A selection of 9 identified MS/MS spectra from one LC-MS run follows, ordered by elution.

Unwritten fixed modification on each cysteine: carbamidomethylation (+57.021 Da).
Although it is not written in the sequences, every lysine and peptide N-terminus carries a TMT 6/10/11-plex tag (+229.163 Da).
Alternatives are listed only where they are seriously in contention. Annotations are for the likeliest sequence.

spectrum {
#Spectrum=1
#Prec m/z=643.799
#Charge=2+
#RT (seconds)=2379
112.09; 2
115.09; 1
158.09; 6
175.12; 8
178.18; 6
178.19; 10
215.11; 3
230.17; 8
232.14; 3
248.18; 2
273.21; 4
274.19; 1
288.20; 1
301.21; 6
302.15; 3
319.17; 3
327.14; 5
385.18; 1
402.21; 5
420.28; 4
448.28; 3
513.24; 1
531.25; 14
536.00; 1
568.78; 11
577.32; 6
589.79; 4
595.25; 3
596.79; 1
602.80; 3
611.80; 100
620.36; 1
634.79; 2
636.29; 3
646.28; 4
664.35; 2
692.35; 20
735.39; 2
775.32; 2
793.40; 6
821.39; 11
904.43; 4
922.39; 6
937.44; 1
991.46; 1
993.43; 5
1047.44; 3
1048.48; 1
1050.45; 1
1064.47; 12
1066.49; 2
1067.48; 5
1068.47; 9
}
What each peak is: immonium R-NH3 at 112.09 | y1-NH3 at 158.09 | y1 at 175.12 | y2-NH3 at 215.11 | intact tag at 230.17 | y2 at 232.14 | a1 at 273.21 | b1 at 301.21 | y3-NH3 at 302.15 | y3 at 319.17 | y4-CH4SO at 402.21 | a2 at 420.28 | b2 at 448.28 | y5-CH4SO at 531.25 | b3 at 577.32 | y5 at 595.25 | precursor-CH4SO++ at 611.80 | precursor-H2O++ at 634.79 | y6-CH4SO at 646.28 | a4 at 664.35 | b4 at 692.35 | y7-CH4SO at 775.32 | a5 at 793.40 | b5 at 821.39 | b6-CH4SO at 904.43 | y8-CH4SO at 922.39 | b7-CH4SO at 991.46 | b8-CH4SO at 1048.48
Putative IDs: {"AFEDEM[Oxidation]SGR": "confident"}
Share of listed intensity explained: 72% | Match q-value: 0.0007 | Order not fixed by the main ion series: none

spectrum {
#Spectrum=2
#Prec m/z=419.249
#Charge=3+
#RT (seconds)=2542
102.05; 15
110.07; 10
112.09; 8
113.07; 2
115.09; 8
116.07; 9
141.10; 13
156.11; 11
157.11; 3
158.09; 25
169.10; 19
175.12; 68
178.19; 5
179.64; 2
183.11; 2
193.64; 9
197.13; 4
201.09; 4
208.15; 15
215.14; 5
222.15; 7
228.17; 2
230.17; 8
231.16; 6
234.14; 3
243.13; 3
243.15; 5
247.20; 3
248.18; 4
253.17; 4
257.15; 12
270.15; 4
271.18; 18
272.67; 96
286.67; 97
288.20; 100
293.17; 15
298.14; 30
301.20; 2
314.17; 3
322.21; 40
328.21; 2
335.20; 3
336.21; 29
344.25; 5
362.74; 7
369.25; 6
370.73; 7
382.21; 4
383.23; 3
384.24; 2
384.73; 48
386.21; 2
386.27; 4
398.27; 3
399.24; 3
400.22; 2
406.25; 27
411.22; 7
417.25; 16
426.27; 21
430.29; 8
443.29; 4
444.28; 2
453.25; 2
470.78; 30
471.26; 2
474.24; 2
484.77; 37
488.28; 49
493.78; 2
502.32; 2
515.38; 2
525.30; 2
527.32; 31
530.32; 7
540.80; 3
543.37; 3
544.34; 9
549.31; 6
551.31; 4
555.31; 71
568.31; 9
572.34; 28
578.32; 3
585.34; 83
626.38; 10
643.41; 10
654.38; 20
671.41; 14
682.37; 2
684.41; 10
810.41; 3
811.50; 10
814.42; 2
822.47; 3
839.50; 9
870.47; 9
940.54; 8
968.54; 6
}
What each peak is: immonium E at 102.05 | immonium R-NH3 at 112.09 | internal-PA-CO at 141.10 | y1-H2O at 157.11 | y1-NH3 at 158.09 | internal-PA at 169.10 | y1 at 175.12 | b1++ at 193.64 | internal-VP at 197.13 | internal-AE at 201.09 | internal-EL-CO at 215.14 | b2++ at 222.15 | intact tag at 230.17 | internal-EL at 243.13 | y2-NH3 at 271.18 | b3++ at 286.67 | y2 at 288.20 | y5++ at 293.17 | internal-PAE at 298.14 | internal-AEL at 314.17 | b4++ at 336.21 | b5++ at 384.73 | b1 at 386.27 | y3-H2O at 399.24 | y3-NH3 at 400.22 | internal-PAEL at 411.22 | y3 at 417.25 | b2-NH3 at 426.27 | b2 at 443.29 | y4-NH3 at 471.26 | b7++ at 484.77 | y4 at 488.28 | a3 at 544.34 | b3-NH3 at 555.31 | y5-NH3 at 568.31 | b3 at 572.34 | y5 at 585.34 | a4 at 643.41 | b4-NH3 at 654.38 | b4 at 671.41 | y6 at 684.41 | a6 at 811.50 | b6-NH3 at 822.47 | b6 at 839.50 | y8 at 870.47 | a7 at 940.54 | b7 at 968.54
Putative IDs: {"RGEVPAELR": "confident"}
Share of listed intensity explained: 69% | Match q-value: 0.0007 | Order not fixed by the main ion series: none

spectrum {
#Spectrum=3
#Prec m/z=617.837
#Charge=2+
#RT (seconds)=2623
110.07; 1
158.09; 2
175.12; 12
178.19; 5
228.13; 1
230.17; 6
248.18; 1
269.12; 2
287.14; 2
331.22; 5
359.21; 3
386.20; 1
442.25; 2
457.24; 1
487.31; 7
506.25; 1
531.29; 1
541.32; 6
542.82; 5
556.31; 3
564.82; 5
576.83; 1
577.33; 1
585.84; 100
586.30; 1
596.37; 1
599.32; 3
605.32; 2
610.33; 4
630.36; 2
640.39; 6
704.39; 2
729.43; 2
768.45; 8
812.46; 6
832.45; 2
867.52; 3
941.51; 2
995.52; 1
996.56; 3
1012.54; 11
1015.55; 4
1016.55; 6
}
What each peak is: y1-NH3 at 158.09 | y1 at 175.12 | intact tag at 230.17 | y2-NH3 at 287.14 | a1 at 331.22 | b1 at 359.21 | y3-NH3 at 386.20 | b2-CH4SO at 442.25 | b2 at 506.25 | y4 at 531.29 | b3-CH4SO at 541.32 | a3 at 577.33 | precursor-CH4SO++ at 585.84 | b3 at 605.32 | y5 at 630.36 | b4-CH4SO at 640.39 | b4 at 704.39 | y6 at 729.43 | b5-CH4SO at 768.45 | y7-CH4SO at 812.46 | b5 at 832.45 | b6-CH4SO at 867.52 | b7-CH4SO at 996.56
Putative IDs: {"EM[Oxidation]VVQVER": "confident"}
Share of listed intensity explained: 73% | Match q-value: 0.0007 | Order not fixed by the main ion series: V6-E7

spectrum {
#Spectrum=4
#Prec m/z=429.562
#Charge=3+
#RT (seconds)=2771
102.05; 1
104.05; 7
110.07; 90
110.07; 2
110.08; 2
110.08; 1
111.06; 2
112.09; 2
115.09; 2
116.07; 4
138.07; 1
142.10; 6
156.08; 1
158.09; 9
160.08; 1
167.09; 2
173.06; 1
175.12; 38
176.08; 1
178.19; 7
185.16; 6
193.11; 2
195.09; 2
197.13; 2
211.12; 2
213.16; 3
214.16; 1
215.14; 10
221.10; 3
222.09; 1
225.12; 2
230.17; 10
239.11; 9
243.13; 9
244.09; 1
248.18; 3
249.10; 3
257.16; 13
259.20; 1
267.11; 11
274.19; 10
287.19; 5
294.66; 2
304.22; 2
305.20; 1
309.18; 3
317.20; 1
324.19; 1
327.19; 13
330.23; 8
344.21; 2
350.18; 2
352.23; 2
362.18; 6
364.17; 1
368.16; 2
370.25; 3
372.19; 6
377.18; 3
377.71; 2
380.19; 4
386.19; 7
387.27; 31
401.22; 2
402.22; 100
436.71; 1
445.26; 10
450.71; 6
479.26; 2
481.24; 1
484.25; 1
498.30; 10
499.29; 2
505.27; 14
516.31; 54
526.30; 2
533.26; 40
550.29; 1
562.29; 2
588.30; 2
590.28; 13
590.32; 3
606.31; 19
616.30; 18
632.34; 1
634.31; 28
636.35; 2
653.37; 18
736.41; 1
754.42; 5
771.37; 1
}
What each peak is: immonium E at 102.05 | immonium M at 104.05 | immonium H at 110.07 | immonium R-NH3 at 112.09 | y1-NH3 at 158.09 | y1 at 175.12 | internal-LV-CO at 185.16 | internal-TH-CO at 211.12 | internal-LV at 213.16 | internal-EL-CO at 215.14 | internal-TH-H2O at 221.10 | internal-EL-H2O at 225.12 | intact tag at 230.17 | internal-TH at 239.11 | internal-EL at 243.13 | internal-HE-H2O at 249.10 | y2-NH3 at 257.16 | a1 at 259.20 | internal-HE at 267.11 | y2 at 274.19 | b1 at 287.19 | y5++ at 327.19 | internal-HEL-H2O at 362.18 | internal-THE at 368.16 | y3-NH3 at 370.25 | b5-H2O++ at 377.18 | y6++ at 377.71 | internal-HEL at 380.19 | b5++ at 386.19 | y3 at 387.27 | b2 at 402.22 | b6++ at 450.71 | internal-HELV at 479.26 | internal-THEL at 481.24 | y4-H2O at 498.30 | y4-NH3 at 499.29 | a3 at 505.27 | y4 at 516.31 | b3 at 533.26 | a4 at 606.31 | b4-H2O at 616.30 | b4 at 634.31 | y5-NH3 at 636.35 | y5 at 653.37 | y6-H2O at 736.41 | y6 at 754.42 | b5 at 771.37
Putative IDs: {"GDMTHELVR": "confident"}
Share of listed intensity explained: 85% | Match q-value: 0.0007 | Order not fixed by the main ion series: none

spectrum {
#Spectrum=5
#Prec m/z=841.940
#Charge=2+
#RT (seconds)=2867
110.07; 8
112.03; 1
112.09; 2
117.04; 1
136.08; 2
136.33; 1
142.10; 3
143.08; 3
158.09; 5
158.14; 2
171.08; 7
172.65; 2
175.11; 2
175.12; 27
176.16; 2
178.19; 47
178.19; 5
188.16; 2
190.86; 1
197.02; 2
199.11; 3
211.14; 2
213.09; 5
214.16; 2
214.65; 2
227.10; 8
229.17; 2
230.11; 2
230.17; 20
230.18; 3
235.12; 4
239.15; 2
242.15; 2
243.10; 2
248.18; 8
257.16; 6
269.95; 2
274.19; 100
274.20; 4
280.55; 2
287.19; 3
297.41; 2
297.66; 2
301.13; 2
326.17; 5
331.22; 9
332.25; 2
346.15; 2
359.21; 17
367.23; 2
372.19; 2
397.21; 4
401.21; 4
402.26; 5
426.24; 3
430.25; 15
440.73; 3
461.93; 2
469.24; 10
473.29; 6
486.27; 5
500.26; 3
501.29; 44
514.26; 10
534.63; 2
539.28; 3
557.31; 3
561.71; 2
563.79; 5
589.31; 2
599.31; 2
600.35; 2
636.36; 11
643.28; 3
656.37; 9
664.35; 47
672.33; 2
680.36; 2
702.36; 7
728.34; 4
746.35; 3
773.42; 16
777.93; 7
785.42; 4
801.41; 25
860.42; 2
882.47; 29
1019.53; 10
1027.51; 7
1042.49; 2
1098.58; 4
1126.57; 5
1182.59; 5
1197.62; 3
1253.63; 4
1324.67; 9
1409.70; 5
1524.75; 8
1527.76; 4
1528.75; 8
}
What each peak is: immonium H at 110.07 | immonium R-NH3 at 112.09 | immonium Y at 136.08 | internal-AA at 143.08 | y1-NH3 at 158.09 | y1 at 175.12 | internal-PE-CO at 199.11 | internal-PD at 213.09 | internal-PE at 227.10 | intact tag at 230.17 | internal-HP at 235.12 | y2-NH3 at 257.16 | y2 at 274.19 | internal-YH at 301.13 | internal-PEV at 326.17 | a1 at 331.22 | b1 at 359.21 | y3-NH3 at 372.19 | internal-PEVA at 397.21 | a2 at 402.26 | b2 at 430.25 | b6-H2O++ at 440.73 | y4-NH3 at 469.24 | a3 at 473.29 | y4 at 486.27 | b3 at 501.29 | b7++ at 514.26 | y5 at 557.31 | b8++ at 563.79 | b9++ at 599.31 | a4 at 636.36 | y6 at 656.37 | b4 at 664.35 | a5 at 773.42 | y7 at 785.42 | b5 at 801.41 | y8 at 882.47 | y9 at 1019.53 | b7 at 1027.51 | a8 at 1098.58 | b8 at 1126.57 | y10 at 1182.59 | b9 at 1197.62 | y11 at 1253.63 | y12 at 1324.67 | b11 at 1409.70
Putative IDs: {"EAAYHPEVAPDVR": "confident"}
Share of listed intensity explained: 73% | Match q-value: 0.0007 | Order not fixed by the main ion series: P10-D11

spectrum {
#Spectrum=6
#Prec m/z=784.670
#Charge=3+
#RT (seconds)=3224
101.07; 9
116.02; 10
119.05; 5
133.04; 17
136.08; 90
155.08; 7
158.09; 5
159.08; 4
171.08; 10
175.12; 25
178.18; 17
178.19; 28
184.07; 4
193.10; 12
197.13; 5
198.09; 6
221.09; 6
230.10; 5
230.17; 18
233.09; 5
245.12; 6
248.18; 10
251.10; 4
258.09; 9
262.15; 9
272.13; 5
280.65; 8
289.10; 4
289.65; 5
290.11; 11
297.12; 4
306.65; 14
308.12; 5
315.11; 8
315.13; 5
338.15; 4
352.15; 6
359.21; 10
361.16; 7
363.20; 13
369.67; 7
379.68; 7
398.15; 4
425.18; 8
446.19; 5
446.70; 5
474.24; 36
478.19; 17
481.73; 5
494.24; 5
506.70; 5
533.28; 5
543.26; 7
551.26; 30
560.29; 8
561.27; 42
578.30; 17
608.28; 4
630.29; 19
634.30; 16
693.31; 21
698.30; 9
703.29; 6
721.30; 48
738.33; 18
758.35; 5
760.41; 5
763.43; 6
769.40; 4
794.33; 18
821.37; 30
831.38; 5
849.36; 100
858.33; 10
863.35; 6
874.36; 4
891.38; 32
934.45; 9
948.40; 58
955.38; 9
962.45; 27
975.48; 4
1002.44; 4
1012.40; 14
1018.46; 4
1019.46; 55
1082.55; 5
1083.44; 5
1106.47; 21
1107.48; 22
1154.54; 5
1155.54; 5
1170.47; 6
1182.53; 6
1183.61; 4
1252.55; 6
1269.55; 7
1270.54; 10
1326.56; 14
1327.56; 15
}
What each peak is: immonium Q at 101.07 | immonium C(cam) at 133.04 | immonium Y at 136.08 | internal-GP at 155.08 | y1-NH3 at 158.09 | internal-SA at 159.08 | y1 at 175.12 | internal-GY-CO at 193.10 | internal-GY at 221.09 | internal-PC-CO at 230.10 | intact tag at 230.17 | internal-YS-H2O at 233.09 | y2-NH3 at 245.12 | internal-YS at 251.10 | internal-PC at 258.09 | y2 at 262.15 | internal-CQ at 289.10 | internal-GYS-H2O at 290.11 | internal-GYS at 308.12 | internal-GPC at 315.11 | b1 at 359.21 | y3 at 363.20 | y8-CH4SO++ at 446.19 | y8-CH4SO++ isotope at 446.70 | b2 at 474.24 | y8++ at 478.19 | y4 at 494.24 | y9++ at 506.70 | a3 at 533.28 | b3-H2O at 543.26 | y5 at 551.26 | b3 at 561.27 | y6-CH4SO at 634.30 | a4 at 693.31 | y6 at 698.30 | b4-H2O at 703.29 | b4 at 721.30 | y7-CH4SO at 794.33 | a5 at 821.37 | b5 at 849.36 | y7 at 858.33 | y8-CH4SO at 891.38 | a6 at 934.45 | y9-CH4SO at 948.40 | y8 at 955.38 | b6 at 962.45 | b7-NH3 at 1002.44 | y9 at 1012.40 | b7 at 1019.46 | y10 at 1083.44 | y11-CH4SO at 1106.47 | y11-CH4SO isotope at 1107.48 | a8 at 1154.54 | a8 isotope at 1155.54 | y11 at 1170.47 | b8 at 1182.53 | y13-CH4SO at 1326.56 | y13-CH4SO isotope at 1327.56
Putative IDs: {"EDSCQLGYSAGPCM[Oxidation]GMTSR": "confident"}
Share of listed intensity explained: 76% | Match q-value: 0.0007 | Order not fixed by the main ion series: none

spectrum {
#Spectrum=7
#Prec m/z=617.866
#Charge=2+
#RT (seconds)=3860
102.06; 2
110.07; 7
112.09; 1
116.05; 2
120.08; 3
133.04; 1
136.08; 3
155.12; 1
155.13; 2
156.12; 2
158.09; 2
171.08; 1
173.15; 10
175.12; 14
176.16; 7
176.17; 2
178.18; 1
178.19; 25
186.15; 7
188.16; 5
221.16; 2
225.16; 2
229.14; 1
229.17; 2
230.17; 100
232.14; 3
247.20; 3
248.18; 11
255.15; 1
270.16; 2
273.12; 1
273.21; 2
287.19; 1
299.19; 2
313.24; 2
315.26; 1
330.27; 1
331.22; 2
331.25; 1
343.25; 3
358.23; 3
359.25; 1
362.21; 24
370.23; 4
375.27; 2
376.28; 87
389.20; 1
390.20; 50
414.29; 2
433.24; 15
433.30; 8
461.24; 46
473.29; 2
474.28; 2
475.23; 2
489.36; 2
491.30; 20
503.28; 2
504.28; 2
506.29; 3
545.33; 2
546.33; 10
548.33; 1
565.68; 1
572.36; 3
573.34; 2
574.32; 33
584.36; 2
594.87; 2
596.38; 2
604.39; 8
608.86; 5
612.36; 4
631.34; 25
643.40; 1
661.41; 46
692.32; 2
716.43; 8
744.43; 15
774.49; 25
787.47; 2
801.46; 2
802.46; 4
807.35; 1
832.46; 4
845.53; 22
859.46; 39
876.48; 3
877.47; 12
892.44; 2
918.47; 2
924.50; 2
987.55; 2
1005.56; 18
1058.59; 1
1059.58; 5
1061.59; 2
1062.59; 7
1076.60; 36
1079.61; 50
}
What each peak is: immonium C(cam) at 133.04 | intact tag at 230.17 | y1-NH3 at 359.25 | a1 at 362.21 | y1 at 376.28 | b1 at 390.20 | a2 at 433.24 | b2 at 461.24 | y2-H2O at 473.29 | y2-NH3 at 474.28 | y2 at 491.30 | a3 at 546.33 | b3 at 574.32 | y3 at 604.39 | precursor-H2O++ at 608.86 | b4 at 631.34 | y4-H2O at 643.40 | y4 at 661.41 | a5 at 716.43 | b5 at 744.43 | y5 at 774.49 | y6 at 845.53 | b6 at 859.46
Putative IDs: {"CALGLDK": "confident"}
Share of listed intensity explained: 63% | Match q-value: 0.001 | Order not fixed by the main ion series: none

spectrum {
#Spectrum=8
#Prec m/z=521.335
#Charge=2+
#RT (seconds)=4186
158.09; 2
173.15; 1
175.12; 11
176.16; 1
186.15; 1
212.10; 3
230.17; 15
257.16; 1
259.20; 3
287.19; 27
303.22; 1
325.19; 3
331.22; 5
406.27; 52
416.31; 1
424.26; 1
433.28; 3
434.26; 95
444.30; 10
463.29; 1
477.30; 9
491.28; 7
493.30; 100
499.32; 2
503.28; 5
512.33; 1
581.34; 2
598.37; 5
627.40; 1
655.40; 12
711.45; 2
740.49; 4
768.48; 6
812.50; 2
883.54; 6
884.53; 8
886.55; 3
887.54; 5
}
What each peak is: y1-NH3 at 158.09 | y1 at 175.12 | intact tag at 230.17 | y2-NH3 at 257.16 | a1 at 303.22 | b1 at 331.22 | a2 at 416.31 | b2 at 444.30 | precursor-H2O++ at 512.33 | y5-NH3 at 581.34 | y5 at 598.37 | a4 at 627.40 | b4 at 655.40 | y6 at 711.45 | a5 at 740.49 | b5 at 768.48
Putative IDs: {"TLPNLVR": "probable"}
Share of listed intensity explained: 19% | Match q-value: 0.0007 | Order not fixed by the main ion series: P3-N4

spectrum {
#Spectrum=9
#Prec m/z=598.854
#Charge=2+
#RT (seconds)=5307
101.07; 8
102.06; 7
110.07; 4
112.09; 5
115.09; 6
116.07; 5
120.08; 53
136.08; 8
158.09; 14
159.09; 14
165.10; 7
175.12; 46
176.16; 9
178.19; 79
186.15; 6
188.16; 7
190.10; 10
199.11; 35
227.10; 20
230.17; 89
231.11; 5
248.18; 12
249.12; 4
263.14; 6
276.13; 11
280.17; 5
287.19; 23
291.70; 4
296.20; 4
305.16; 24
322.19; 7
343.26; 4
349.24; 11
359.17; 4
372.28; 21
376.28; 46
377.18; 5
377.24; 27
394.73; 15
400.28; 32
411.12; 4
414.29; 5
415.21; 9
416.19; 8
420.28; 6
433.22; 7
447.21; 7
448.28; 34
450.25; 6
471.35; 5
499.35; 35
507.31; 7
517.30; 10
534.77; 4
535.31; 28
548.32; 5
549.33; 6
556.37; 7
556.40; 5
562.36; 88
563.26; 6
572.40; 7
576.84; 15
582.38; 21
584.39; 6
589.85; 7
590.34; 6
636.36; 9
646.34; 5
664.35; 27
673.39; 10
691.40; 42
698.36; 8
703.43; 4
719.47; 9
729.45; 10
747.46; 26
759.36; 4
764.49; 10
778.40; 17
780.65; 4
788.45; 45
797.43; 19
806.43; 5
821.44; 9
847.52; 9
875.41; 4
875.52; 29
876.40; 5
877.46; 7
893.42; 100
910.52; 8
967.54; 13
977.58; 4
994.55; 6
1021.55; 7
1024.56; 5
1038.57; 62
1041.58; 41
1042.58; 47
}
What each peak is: immonium Q at 101.07 | immonium R-NH3 at 112.09 | immonium F at 120.08 | y1-NH3 at 158.09 | y1 at 175.12 | intact tag at 230.17 | b1 at 287.19 | y2-NH3 at 305.16 | y2 at 322.19 | internal-TFQ-H2O at 359.17 | a2 at 372.28 | internal-TFQ at 377.18 | b2 at 400.28 | y3-NH3 at 433.22 | y3 at 450.25 | a3 at 471.35 | b3 at 499.35 | b4-H2O at 582.38 | precursor-H2O++ at 589.85 | precursor-NH3++ at 590.34 | y5 at 698.36 | a5 at 719.47 | b5-H2O at 729.45 | b5 at 747.46 | y6 at 797.43 | a6 at 847.52 | b6 at 875.52 | y7 at 910.52
Putative IDs: {"GIVTFQFR": "confident"}
Share of listed intensity explained: 32% | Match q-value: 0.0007 | Order not fixed by the main ion series: T4-F5

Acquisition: The sample was taken from Homo sapiens. The study examines how exposure to conventional glucose-based peritoneal dialysis fluid changes the proteome of peritoneal vascular endothelium. Omental arterioles were micro-dissected from biopsies of children on peritoneal dialysis and of age-matched controls with normal renal function, then compared by TMT multiplexed proteomics; a parallel in vitro endothelial cell model tested dialysis fluid with and without alanyl-glutamine. The proteins had been digested by trypsin. Spectra from Q Exactive, fragmentation method HCD.